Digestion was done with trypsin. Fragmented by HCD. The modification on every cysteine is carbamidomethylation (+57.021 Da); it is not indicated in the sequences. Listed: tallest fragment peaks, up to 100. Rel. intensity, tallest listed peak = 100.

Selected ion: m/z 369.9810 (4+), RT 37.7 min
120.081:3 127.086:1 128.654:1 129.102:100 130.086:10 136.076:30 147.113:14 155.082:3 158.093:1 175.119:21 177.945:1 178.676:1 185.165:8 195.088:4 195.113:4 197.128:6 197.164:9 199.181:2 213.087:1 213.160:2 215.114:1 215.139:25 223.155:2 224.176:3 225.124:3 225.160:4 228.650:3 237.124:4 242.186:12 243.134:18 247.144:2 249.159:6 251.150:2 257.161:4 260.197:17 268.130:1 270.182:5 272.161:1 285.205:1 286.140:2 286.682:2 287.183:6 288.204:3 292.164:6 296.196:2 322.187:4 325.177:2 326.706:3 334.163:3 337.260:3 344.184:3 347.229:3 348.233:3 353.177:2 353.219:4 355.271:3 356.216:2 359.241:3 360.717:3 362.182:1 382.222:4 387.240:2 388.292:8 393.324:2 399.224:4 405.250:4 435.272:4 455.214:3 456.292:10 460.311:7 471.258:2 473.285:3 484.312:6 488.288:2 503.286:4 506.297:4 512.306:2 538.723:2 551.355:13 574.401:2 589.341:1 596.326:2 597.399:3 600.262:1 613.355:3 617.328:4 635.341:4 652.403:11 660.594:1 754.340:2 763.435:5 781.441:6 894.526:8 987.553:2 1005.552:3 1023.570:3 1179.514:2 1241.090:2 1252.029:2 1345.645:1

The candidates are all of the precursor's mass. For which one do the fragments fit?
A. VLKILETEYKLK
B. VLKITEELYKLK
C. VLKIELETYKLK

Chosen: C (VLKIELETYKLK). b and y ions matched to peaks: 7 for A, 6 for B and 10 for C.

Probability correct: 99%
Fragment assignments: 147.113 is y1, 260.197 is y2, 388.292 is y3, 551.355 is y4, 652.403 is y5, 326.706 is y5²⁺, 781.441 is y6, 894.526 is y7, 1023.570 is y8, 213.160 is b2, 129.102 is y1-H2O, 130.086 is y1-NH3, 242.186 is y2-H2O, 763.435 is y6-H2O, 382.222 is y6-H2O²⁺, 1005.552 is y8-H2O, 503.286 is y8-H2O²⁺, 185.165 is a2, 344.184 is LET internal, 355.271 is LKI internal, 356.216 is IEL internal, 405.250 is YKL internal, 484.312 is LKIE internal, 506.297 is TYKL internal, 136.076 is Y immonium